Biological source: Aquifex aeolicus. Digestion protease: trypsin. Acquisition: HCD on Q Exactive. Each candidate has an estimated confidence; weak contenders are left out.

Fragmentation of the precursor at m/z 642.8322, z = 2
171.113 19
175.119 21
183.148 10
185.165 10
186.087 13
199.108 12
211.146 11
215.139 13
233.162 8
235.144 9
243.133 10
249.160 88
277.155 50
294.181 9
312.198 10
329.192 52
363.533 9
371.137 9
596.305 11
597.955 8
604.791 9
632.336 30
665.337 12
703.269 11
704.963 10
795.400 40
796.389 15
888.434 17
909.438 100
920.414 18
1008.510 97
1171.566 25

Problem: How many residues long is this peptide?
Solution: The peptide is 10 residues long.

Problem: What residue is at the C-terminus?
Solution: Arginine, i.e. R.

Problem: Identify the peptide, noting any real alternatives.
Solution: IYVNYTENLR 99%

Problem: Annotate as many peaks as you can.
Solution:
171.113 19 unassigned
175.119 21 y1
183.148 10 unassigned
185.165 10 unassigned
186.087 13 unassigned
199.108 12 unassigned
211.146 11 unassigned
215.139 13 unassigned
233.162 8 unassigned
235.144 9 unassigned
243.133 10 unassigned
249.160 88 a2
277.155 50 b2
294.181 9 unassigned
312.198 10 unassigned
329.192 52 unassigned
363.533 9 unassigned
371.137 9 unassigned
596.305 11 unassigned
597.955 8 unassigned
604.791 9 unassigned
632.336 30 y5
665.337 12 unassigned
703.269 11 unassigned
704.963 10 unassigned
795.400 40 y6
796.389 15 unassigned
888.434 17 unassigned
909.438 100 y7
920.414 18 unassigned
1008.510 97 y8
1171.566 25 y9

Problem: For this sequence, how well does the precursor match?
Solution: Expected m/z 642.8328; deviation -0.9 ppm.

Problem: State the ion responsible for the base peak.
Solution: The identity of the m/z 909.438 peak is y7: the last 7 residues (NYTENLR), charge 1+.